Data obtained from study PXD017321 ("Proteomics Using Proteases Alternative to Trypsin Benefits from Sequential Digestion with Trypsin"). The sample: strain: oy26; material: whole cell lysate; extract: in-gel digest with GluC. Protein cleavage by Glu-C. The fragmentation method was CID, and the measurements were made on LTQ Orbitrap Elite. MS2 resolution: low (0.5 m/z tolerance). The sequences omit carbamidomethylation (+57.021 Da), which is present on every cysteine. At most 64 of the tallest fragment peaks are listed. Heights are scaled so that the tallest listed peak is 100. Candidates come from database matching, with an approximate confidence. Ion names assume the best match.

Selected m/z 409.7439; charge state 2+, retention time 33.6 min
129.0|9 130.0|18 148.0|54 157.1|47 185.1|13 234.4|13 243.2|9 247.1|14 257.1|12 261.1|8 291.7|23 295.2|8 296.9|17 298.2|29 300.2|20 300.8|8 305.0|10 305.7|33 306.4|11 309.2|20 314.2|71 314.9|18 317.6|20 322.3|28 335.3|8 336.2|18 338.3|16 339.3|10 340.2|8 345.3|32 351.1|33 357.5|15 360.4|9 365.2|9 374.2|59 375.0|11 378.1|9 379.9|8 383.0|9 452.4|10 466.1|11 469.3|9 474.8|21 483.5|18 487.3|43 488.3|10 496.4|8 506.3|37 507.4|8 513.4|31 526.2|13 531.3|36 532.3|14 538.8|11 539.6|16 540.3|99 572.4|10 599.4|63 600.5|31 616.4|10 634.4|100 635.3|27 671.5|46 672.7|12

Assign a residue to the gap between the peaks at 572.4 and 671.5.
The gap comes to 99.1. The residue that fits is valine (V), residue mass 99.1.

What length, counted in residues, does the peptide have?
7 residues in total.

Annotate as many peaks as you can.
| m/z | ion |
|---|---|
| 148.0 | y1 +E |
| 247.1 | y2 +V |
| 378.1 | y3 +M |
| 506.3 | y4 +K |
| 634.4 | y5 +K |
| 374.2 | y6^2 +L |
| 185.1 | b2 +AL |
| 572.4 | b5 +KKM |
| 671.5 | b6 +V |
| 295.2 | b3-H2O |
| 157.1 | a2 |
| 507.4 | y4 13C |
| 635.3 | y5 13C |
| 672.7 | b6 13C |

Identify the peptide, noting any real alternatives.
ALKKMVE
Est. probability: 0.99
Not ruled out: n/a

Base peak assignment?
m/z 634.4 is labelled y5, which refers to the last 5 residues (KKMVE), charge 1+.

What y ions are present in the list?
y1, y2, y3, y4, y5 and y6.

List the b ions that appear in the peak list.
b2, b5 and b6.